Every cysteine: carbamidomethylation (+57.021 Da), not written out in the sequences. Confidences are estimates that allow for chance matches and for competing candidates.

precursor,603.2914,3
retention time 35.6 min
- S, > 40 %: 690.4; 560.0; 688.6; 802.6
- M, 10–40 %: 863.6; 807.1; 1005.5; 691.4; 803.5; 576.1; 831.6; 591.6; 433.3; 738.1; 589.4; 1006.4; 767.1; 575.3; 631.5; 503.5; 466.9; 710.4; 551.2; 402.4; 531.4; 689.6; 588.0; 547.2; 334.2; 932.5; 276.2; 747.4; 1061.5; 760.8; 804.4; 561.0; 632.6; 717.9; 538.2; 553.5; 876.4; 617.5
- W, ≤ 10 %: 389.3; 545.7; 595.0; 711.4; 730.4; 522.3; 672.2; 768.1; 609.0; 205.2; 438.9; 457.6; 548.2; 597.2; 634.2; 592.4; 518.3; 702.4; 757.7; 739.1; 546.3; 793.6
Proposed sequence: GFEVNSLEELDDALEK (0.99)
Modifications: none; Calculated monoisotopic mass: 1806.8523 Da; Precursor mass error: +0.0 ppm; Explained intensity: 68%; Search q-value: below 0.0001; Observed mass: 1806.852 Da
Peak labels: 205.2: b2, 276.2: y2, 334.2: b3, 389.3: y3, 402.4: y7^2, 433.3: b4, 438.9: b8^2, 466.9: y8^2, 503.5: b9^2, 531.4: y9^2, 547.2: b5, 560.0: b10^2, 575.3: y5, 588.0: y10^2, 617.5: b11^2, 631.5: y11^2, 634.2: b6, 688.6: y12^2, 690.4: y6, 691.4: y6+i, 710.4: b13^2, 730.4: b7-17, 738.1: y13^2, 747.4: b7, 767.1: b14^2, 793.6: y14-18^2, 802.6: y14^2, 803.5: y7, 804.4: y7+i, 831.6: b15^2, 876.4: b8, 932.5: y8, 1005.5: b9, 1006.4: b9+i, 1061.5: y9

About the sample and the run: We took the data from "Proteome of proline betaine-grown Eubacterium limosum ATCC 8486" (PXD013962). The sample is from Eubacterium limosum. Anaerobic cultures harvested at OD600 0.45; cryogrinding, RIPA and urea/thiourea lysis, TCA precipitation, trypsin digestion; 2D LC (high-pH C18, 8 fractions, then low-pH C18) on Orbitrap Fusion with CID/ETD ion-trap MS2. The sample: strain: ATCC 8486; material: cells; medium: defined medium with 50 mM proline betaine; treatment: growth substrate proline betaine. The proteins were cleaved with trypsin. MS instrument: Orbitrap Fusion. Fragment tolerance: 0.5 m/z.